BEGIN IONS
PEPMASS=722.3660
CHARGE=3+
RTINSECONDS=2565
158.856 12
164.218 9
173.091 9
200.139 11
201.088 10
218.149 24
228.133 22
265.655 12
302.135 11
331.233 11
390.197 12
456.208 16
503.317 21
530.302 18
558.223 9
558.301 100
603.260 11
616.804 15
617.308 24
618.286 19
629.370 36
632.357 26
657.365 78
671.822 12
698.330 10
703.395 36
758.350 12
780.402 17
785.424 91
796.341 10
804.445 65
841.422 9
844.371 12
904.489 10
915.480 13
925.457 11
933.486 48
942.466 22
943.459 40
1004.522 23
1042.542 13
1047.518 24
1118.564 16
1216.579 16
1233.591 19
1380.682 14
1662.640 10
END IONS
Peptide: SRGTGVVQFDNAETAETAIAK [99%]
Modifications: none
Explained intensity: 67%
Protein: RRM domain-containing protein (ASPBRDRAFT_121603, A0A1L9UNF0)
Location: 423-443
Precursor neutral mass: 2164.076 Da
Annotated peaks:
558.301: b6
785.424: b8
657.365: b7
804.445: y8
933.486: y9
703.395: y7
629.370: a7
632.357: y6
1047.518: b10
218.149: y2
1004.522: y10
228.133: internal VQ
503.317: y5
1233.591: y12
530.302: a6
1118.564: y11
616.804: b12^2
331.233: y3
200.139: y2-H2O
302.135: internal AET
201.088: internal AE
173.091: internal TA

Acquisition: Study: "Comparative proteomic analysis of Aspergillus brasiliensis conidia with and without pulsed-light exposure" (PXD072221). The specimen is from Aspergillus brasiliensis CBS 101740. The sample: strain: CBS 101740; material: conidia; treatment: pulsed light; dose: 1.24 J/cm2. Protein cleavage by trypsin. The instrument in this experiment was Q Exactive HF.